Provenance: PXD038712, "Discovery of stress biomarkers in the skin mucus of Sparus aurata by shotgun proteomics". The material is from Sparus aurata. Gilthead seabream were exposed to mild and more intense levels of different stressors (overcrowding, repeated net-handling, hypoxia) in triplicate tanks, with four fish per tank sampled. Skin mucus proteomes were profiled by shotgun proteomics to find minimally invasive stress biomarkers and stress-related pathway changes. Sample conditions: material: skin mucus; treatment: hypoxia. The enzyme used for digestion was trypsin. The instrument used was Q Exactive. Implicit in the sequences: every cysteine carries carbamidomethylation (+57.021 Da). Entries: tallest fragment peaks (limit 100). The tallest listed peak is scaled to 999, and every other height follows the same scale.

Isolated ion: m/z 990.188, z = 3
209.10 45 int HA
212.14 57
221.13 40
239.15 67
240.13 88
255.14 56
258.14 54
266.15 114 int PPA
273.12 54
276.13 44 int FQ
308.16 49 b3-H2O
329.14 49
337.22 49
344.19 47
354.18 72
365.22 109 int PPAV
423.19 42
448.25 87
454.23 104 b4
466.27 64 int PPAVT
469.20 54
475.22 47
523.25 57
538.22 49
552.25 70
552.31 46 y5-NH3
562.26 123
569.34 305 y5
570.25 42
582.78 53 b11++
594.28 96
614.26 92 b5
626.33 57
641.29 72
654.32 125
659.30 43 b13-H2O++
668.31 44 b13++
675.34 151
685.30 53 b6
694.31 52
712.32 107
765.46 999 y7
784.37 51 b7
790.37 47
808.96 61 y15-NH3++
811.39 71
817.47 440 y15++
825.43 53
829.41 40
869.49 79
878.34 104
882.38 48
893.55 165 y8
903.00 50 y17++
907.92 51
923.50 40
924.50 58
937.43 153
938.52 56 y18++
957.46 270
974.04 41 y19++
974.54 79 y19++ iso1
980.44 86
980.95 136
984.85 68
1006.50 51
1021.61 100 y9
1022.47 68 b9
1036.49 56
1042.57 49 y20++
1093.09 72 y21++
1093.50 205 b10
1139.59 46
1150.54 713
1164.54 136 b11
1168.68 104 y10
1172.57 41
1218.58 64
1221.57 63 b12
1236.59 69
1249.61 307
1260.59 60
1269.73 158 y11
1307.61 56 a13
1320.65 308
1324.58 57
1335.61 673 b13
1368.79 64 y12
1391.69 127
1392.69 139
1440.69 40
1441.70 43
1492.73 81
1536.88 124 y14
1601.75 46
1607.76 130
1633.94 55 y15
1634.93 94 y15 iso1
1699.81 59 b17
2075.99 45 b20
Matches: {"[-17.0265]-QTIQCAVTHAAGNPPAVTFQKPVPPISR": "very high"}
Matched intensity: 49%
Backbone bonds with an ion: 18 of 27
Protein match: Ig-like domain-containing protein (A0A671USN8)
Residues: 215-242
Organism: Sparus aurata
Stretches of unproven order: Q1-Q4, P15-A16, P22-V23, P24-R28